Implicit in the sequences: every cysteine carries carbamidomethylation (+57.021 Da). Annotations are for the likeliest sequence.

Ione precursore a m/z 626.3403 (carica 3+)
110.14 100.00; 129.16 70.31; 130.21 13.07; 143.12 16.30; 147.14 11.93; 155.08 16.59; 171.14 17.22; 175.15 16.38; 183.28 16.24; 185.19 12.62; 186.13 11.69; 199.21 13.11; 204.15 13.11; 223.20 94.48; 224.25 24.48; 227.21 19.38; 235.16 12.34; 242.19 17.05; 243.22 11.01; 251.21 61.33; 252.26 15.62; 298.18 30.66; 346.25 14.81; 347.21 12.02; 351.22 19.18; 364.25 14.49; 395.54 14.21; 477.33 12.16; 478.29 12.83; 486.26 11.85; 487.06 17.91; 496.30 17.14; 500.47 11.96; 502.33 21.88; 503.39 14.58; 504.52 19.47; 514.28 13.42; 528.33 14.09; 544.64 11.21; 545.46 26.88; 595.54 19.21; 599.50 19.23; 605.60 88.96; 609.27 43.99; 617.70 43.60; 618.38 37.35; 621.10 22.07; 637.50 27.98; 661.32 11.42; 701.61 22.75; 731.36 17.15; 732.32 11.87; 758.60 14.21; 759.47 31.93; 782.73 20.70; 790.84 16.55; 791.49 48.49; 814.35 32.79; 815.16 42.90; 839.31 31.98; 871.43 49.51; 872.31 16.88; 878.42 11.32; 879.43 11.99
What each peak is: 175.15 = y1 +R | 502.33 = y4 +QQA | 731.36 = y6 +ND | 878.42 = y7 +M(+15.99) | 496.30 = y8^2+ +I | 814.35 = y14^2+ | 251.21 = b2 +HI | 364.25 = b3 +L | 477.33 = b4 +L | 605.60 = b5 +K | 395.54 = b7^2+ +PS | 500.47 = b9^2+ +PI | 346.25 = b3-18 | 223.20 = a2 | 110.14 = Imm-H
Hits:
* HILLKPSPIM(+15.99)NDQQAR | 99%
Mass error: +0.1 ppm
Measured neutral mass: 1875.999 Da
Order not fixed by the main ion series: H1-I2, P6-S7, N11-D12, Q13-A15

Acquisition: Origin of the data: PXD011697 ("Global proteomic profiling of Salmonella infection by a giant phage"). Species of origin: Salmonella phage SPN3US. Conditions of this sample: material: cells; medium: M9CA medium with glucose. Protein digestion was performed with trypsin. Spectra from Orbitrap Fusion Lumos. Fragments were measured at unit resolution, so match them within 0.5 m/z.